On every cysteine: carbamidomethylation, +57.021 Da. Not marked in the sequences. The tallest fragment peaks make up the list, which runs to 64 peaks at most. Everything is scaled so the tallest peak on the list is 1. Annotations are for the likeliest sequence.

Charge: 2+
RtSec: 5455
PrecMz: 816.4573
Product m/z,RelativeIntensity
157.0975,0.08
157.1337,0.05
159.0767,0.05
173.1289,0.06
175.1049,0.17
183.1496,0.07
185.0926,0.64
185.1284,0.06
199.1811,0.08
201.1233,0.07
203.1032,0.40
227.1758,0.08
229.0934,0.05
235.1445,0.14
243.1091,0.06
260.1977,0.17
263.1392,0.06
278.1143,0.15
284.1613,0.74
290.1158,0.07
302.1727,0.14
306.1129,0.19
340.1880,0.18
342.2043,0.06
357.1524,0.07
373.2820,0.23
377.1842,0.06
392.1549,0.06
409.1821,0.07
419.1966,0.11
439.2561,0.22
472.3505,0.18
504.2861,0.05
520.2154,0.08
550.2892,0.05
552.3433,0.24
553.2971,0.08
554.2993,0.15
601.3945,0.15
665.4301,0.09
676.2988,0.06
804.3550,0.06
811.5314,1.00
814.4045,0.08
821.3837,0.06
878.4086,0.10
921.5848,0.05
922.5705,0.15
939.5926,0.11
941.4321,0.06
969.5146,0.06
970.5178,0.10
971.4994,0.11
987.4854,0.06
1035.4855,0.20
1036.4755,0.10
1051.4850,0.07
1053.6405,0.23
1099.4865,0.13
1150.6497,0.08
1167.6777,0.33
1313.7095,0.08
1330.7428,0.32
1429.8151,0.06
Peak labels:
260.1977,y2+ +IK
373.2820,y3+ +L
472.3505,y4+ +V
601.3945,y5+ +E
811.5314,y7+ +PI
939.5926,y8+ +Q
1053.6405,y9+ +N
1167.6777,y10+ +N
1330.7428,y11+ +Y
1429.8151,y12+ +V
203.1032,b2+ +TT
302.1727,b3+ +V
821.3837,b7+
921.5848,y8-H2O+
922.5705,y8-NH3+
1150.6497,y10-NH3+
1313.7095,y11-NH3+
185.0926,b2-H2O+
284.1613,b3-H2O+
676.2988,b6-NH3+
804.3550,b7-NH3+
173.1289,internal TV-CO
199.1811,internal LI-CO
201.1233,internal TV
227.1758,internal LI
229.0934,internal NN
235.1445,internal VY-CO
243.1091,internal NQ
263.1392,internal VY
278.1143,internal YN
340.1880,internal PIE
342.2043,internal IEV
357.1524,internal NNQ
377.1842,internal VYN
392.1549,internal YNN
439.2561,internal PIEV
520.2154,internal YNNQ
552.3433,internal PIEVL
665.4301,internal PIEVLI
Peptide: TTVYNNQPIEVLIK
Est. probability: 99%
Theoretical neutral mass: 1630.8930 Da
Error: +4.3 ppm
Explained intensity: 75%
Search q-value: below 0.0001
Order taken from the database: P8-I9, I13-K14

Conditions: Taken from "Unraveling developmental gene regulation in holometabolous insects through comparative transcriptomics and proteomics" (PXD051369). Sample organism: Bombyx mori. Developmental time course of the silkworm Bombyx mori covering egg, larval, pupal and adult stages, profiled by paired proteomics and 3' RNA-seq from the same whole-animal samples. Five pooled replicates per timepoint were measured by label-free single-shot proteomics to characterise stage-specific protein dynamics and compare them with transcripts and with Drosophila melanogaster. The sample: material: whole animal; time: pupa, day 3 post-pupation; stage: pupa. Proteolysis was carried out with trypsin. MS/MS on Orbitrap Exploris 480, fragmentation by HCD.